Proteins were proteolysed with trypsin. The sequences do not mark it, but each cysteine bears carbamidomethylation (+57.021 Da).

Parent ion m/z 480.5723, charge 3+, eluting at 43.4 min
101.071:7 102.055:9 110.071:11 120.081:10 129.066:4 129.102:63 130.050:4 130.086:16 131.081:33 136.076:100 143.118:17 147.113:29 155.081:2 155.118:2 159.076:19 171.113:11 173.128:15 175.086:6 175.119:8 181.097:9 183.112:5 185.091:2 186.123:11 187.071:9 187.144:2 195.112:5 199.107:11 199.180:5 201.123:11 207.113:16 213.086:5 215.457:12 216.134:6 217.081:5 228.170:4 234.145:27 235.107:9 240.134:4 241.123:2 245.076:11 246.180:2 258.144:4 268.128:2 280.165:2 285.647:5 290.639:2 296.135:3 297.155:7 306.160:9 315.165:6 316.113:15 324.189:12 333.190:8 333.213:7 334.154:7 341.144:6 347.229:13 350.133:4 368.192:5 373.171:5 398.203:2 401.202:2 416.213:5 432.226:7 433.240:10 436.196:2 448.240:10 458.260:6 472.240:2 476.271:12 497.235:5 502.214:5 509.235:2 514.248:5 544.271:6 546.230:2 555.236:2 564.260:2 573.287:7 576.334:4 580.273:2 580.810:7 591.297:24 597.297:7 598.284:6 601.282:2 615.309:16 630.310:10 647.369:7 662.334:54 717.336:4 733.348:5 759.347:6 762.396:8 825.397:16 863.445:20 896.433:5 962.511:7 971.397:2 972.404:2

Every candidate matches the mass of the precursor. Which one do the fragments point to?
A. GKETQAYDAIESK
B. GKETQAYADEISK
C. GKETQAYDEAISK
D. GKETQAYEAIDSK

Candidate B, GKETQAYADEISK.

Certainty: near certain
Annotation:
imm. Y: 136.08
y1-H2O: 129.10
y6: 662.33
y1: 147.11
y2: 234.15
y5: 591.30
y7: 825.40
y1-NH3: 130.09
b6: 615.31
internal ADE: 316.11
y3: 347.23
y4: 476.27
b2: 186.12
imm. E: 102.06
b3-H2O: 297.16
y5-H2O: 573.29
imm. Q: 101.07
b6-H2O: 597.30
b5: 544.27
b6-NH3: 598.28
b3: 315.17
y2-H2O: 216.13
y4-H2O: 458.26
b4: 416.21
y8: 896.43
internal YAD: 350.13
b4-H2O: 398.20